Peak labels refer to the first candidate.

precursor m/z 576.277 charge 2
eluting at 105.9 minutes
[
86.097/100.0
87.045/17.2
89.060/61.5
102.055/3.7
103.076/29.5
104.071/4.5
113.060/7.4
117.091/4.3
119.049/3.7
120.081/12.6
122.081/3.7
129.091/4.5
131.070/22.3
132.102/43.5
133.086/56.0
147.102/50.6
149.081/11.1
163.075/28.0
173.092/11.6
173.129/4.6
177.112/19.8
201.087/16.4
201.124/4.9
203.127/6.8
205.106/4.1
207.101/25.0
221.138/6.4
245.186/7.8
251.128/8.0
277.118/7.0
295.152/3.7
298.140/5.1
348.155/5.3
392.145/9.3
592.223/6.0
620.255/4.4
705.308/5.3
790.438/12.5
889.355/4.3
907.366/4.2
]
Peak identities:
- y1 +L, 132.102
- y2 +L, 245.186
- b2 +AE, 201.087
- b3 +F, 348.155
- b5 +ED, 592.223
- b6 +L, 705.308
- b8 +DS, 907.366
- b8-H2O, 889.355
- a2, 173.092
- internal FED, 392.145
- L/I immonium, 86.097
- E immonium, 102.055
- F immonium, 120.081
Suggested sequence: AEFEDLDSLL, near certain, 99%
Modifications: none
Chemical formula: C51H78N10O20
Explained intensity: 36%
Protein's organism: Homo sapiens
Precursor neutral mass: 1150.539 Da

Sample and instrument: Taxon: Homo sapiens. Conditions of this sample: strain: HMy2.C1R transfected with HLA-B*40:02; material: B lymphoblastoid cells; extract: HLA class I-bound peptides (W6/32 immunoaffinity, acid elution). Digestion: none; peptides measured without protease treatment. The instrument was Q Exactive, and the fragmentation method was HCD.